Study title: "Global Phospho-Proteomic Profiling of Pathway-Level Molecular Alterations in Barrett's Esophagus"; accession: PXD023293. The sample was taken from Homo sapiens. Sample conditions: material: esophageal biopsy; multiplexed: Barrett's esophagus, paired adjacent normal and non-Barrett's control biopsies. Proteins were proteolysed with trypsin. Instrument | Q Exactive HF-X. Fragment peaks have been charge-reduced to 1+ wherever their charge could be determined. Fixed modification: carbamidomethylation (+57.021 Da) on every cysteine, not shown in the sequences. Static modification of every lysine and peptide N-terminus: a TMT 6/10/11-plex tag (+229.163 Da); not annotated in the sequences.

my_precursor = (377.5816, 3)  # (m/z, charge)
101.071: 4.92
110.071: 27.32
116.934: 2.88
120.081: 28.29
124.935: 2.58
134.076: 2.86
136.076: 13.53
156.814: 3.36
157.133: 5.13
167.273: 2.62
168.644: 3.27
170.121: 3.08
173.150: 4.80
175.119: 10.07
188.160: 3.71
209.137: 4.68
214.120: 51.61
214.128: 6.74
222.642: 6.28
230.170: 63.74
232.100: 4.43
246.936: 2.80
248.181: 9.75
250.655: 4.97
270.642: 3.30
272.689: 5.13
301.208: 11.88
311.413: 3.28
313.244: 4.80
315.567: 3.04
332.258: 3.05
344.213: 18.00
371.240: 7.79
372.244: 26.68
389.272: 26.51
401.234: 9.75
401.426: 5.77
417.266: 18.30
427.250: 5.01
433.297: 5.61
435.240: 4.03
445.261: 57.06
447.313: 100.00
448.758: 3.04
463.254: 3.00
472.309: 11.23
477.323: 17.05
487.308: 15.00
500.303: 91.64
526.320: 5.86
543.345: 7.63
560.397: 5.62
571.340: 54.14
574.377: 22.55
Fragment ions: 447.313 y2 | 560.397 y3 | 301.208 b1 | 372.244 b2 | 500.303 b3 | 571.340 b4 | 472.309 a3 | 543.345 a4 | 101.071 immonium Q | 230.170 cleaved tag
Peptide call: AAQALAK
Confidence: fairly confident
Monoisotopic mass: 1129.7225 Da; Precursor error: +0.4 ppm; Bond coverage: 5 of 6; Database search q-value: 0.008; Observed mass: 1129.723 Da